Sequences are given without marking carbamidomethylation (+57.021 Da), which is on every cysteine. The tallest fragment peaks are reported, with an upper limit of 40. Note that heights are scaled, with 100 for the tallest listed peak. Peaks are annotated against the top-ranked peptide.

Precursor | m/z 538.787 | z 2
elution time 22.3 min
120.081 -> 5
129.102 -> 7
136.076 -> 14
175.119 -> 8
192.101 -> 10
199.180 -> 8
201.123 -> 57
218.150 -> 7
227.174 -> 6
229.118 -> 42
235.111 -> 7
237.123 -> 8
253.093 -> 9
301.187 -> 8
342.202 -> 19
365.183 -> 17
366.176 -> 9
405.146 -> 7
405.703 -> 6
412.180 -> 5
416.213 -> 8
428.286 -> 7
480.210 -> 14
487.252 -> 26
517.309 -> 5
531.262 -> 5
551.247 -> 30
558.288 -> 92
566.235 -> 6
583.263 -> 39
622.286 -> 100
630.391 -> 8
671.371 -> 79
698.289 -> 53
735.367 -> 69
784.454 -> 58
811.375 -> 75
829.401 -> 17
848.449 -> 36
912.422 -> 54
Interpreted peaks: {"218.150": "y2 +AK", "365.183": "y3 +M(ox)", "480.210": "y4 +D", "551.247": "y5 +A", "622.286": "y6 +A", "735.367": "y7 +L", "848.449": "y8 +L", "229.118": "b2 +DI", "342.202": "b3 +L", "129.102": "y1-H2O", "301.187": "y3-CH4SO", "487.252": "y5-CH4SO", "558.288": "y6-CH4SO", "671.371": "y7-CH4SO", "784.454": "y8-CH4SO", "416.213": "y8-NH3^2", "201.123": "a2", "405.146": "int. AADM(ox)"}
Match: DILLAADM(ox)AK
Reliability: 99%
Mods: oxidation on M8 | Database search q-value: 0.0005 | Protein: Adenosylhomocysteinase (PPAR00522_LOCUS1099, A0A7S0UR49) | Stretches of unproven order: D1-I2, A9-K10
Probable second peptide in the scan: YTLDNYMR, 2+, precursor 538.25. Ions: y1 175.119, y4 583.263, y5 698.289, y6 811.375, y7 912.422

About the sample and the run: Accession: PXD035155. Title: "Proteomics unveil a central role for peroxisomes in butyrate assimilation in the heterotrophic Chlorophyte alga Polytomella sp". This sample is of Polytomella sp. SAG 198.80 origin. Sample conditions: strain: SAG 198.80; material: cells; medium: HAP medium with acetate (1 gC/L); time: exponential growth phase. For digestion, trypsin was used. The peptides were measured on Q Exactive HF.